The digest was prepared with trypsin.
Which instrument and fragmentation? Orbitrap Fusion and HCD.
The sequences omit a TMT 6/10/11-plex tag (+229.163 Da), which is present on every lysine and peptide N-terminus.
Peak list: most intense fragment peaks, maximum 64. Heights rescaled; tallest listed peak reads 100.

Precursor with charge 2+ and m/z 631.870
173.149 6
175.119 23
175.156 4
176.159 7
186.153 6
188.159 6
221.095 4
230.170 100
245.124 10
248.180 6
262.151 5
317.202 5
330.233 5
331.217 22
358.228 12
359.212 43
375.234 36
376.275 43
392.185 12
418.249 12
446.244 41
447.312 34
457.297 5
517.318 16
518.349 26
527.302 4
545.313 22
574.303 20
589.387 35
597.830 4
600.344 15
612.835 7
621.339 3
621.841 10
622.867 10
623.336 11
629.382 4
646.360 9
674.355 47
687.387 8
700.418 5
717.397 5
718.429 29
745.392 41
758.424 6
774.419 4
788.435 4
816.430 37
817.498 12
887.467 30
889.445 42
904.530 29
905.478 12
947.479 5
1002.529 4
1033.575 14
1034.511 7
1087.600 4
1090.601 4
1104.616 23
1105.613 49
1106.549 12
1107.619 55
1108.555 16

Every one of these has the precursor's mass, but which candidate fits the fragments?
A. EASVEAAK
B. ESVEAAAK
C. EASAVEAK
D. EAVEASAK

Answer: B
Matched fragment ions of the b and y series: 8 for A, 14 for B, 7 for C and 6 for D.

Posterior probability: 99%
Fragment matches: 376.275 y(1) | 447.312 y(2) | 518.349 y(3) | 589.387 y(4) | 718.429 y(5) | 817.498 y(6) | 904.530 y(7) | 359.212 b(1) | 446.244 b(2) | 545.313 b(3) | 674.355 b(4) | 745.392 b(5) | 816.430 b(6) | 887.467 b(7) | 700.418 y(5)-18 | 527.302 b(3)-18 | 331.217 a(1) | 418.249 a(2) | 517.318 a(3) | 646.360 a(4) | 717.397 a(5) | 788.435 a(6) | 622.867 precursor-18^2 | 230.170 whole tag